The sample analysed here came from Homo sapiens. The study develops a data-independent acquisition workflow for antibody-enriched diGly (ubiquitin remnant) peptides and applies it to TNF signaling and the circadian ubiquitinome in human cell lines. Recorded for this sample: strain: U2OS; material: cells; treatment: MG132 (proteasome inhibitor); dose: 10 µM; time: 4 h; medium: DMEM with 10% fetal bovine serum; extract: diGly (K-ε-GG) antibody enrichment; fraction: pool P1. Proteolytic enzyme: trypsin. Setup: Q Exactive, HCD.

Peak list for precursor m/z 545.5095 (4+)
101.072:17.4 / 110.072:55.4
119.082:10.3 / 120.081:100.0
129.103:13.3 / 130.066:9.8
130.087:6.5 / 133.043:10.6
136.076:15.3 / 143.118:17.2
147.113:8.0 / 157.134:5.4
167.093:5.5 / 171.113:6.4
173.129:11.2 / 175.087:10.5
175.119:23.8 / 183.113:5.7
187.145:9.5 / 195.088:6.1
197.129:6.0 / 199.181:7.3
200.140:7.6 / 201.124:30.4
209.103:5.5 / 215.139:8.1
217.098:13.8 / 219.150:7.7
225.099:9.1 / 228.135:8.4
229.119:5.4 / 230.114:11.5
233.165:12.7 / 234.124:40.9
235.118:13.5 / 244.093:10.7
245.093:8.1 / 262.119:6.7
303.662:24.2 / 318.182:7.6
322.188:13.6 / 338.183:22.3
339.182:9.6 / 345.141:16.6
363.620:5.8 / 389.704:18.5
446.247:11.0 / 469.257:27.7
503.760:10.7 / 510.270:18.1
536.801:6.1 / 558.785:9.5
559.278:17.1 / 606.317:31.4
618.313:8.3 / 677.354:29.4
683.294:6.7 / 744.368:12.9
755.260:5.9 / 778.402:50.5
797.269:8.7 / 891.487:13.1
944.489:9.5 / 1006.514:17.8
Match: NFC(+57.02)SHGGALTQDITAHFFR
Conf.: confident
Modifications: carbamidomethylation on C3 | Error: +1.1 ppm | Backbone bonds with an ion: 10 of 18 | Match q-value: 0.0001 | Protein match: Fanconi anemia group A protein (FANCA, O15360) | Location: 1118-1136 | Species: Homo sapiens | Residues the ladder does not order: N1-F2, C3-L9, T10-Q11
Labelled peaks:
Q immonium	101.072
H immonium	110.072
F immonium	120.081
C(cam) immonium	133.043
int. HG-CO	167.093
y1	175.119
int. LT-CO	187.145
int. HG	195.088
int. LT-H2O	197.129
int. DI-CO	201.124
int. AH	209.103
int. LT	215.139
int. SH	225.099
int. DI	229.119
int. TQ	230.114
a2	234.124
int. QD	244.093
b2-NH3	245.093
b2	262.119
y4^2	303.662
y2	322.188
y5^2	339.182
int. TQD	345.141
y6^2	389.704
y7^2	446.247
y3	469.257
y8^2	503.760
y9-H2O^2	558.785
y9-NH3^2	559.278
y4	606.317
y10^2	618.313
y5	677.354
y6	778.402
y7	891.487
y8	1006.514